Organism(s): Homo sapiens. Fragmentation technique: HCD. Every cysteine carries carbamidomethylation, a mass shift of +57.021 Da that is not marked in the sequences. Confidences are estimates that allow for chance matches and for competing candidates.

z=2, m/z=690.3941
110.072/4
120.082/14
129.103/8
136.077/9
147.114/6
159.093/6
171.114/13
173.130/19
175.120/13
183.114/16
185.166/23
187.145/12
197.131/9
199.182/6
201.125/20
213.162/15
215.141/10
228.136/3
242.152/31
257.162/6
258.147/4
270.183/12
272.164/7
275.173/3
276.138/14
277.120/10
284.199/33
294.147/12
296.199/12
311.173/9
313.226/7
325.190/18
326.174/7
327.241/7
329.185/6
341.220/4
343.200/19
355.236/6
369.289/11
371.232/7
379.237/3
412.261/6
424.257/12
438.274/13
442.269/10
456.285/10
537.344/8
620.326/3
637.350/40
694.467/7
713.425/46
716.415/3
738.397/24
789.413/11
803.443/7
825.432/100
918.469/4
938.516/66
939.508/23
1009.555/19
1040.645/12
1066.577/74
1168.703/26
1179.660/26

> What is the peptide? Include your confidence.
VTLGALSTPFAFR
Probability: 0.99
Other candidates: none

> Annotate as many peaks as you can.
mz,ion
120.082,immonium F
171.114,internal-LG
173.130,a2
175.120,y1
183.114,b2-H2O
187.145,internal-TL-CO
197.131,internal-TL-H2O
201.125,b2
215.141,internal-TL
242.152,internal-LGA
272.164,internal-TLG
296.199,b3-H2O
329.185,internal-GALS
343.200,internal-TLGA
355.236,internal-LGAL
371.232,b4
424.257,b5-H2O
442.269,b5
537.344,b6-H2O
620.326,y5-NH3
637.350,y5
738.397,y6
825.432,y7
938.516,y8
1009.555,y9
1066.577,y10
1179.660,y11

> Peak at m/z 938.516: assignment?
Peak at m/z 938.516, assigned y8: the last 8 residues (LSTPFAFR), charge 1+.

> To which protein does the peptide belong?
Cadherin-related family member 5 (CDHR5, Q9HBB8), residues 60 to 72.

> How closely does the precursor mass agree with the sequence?
Theory gives m/z 690.3877; the error is then +9.2 ppm.

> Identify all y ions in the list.
y1, y5, y6, y7, y8, y9, y10 and y11.